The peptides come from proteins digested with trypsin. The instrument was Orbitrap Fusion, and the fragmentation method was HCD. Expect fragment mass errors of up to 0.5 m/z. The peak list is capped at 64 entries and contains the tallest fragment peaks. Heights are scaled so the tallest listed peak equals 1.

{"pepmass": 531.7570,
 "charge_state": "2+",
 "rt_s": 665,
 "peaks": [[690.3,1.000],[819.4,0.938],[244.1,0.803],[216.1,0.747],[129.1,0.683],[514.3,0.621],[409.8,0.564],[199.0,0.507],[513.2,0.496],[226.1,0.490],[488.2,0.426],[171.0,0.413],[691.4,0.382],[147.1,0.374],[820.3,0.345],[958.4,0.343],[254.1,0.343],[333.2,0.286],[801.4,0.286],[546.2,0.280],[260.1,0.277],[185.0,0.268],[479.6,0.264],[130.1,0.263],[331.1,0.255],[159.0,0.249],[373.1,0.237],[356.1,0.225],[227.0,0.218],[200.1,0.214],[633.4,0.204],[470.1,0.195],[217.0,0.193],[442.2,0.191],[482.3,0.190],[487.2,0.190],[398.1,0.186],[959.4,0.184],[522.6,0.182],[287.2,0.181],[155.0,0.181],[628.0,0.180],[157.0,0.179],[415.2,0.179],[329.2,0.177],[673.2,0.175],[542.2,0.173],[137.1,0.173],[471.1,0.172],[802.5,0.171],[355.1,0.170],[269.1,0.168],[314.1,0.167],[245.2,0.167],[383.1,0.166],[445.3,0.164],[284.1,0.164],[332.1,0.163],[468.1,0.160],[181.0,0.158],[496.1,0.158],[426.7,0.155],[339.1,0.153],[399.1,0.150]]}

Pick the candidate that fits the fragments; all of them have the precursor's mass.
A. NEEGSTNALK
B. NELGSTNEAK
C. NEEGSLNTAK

A = NEEGSTNALK. The counts of b and y ions that match are 11 for A, 4 for B and 8 for C.

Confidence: 99%
Marked peaks:
147.1 y(1)
260.1 y(2)
331.1 y(3)
445.3 y(4)
546.2 y(5)
633.4 y(6)
690.3 y(7)
819.4 y(8)
244.1 b(2)
373.1 b(3)
129.1 y(1)-H2O
801.4 y(8)-H2O
226.1 b(2)-H2O
355.1 b(3)-H2O
356.1 b(3)-NH3
216.1 a(2)
522.6 precursor-H2O 2+
691.4 y(7) isotope
802.5 y(8)-H2O isotope
820.3 y(8) isotope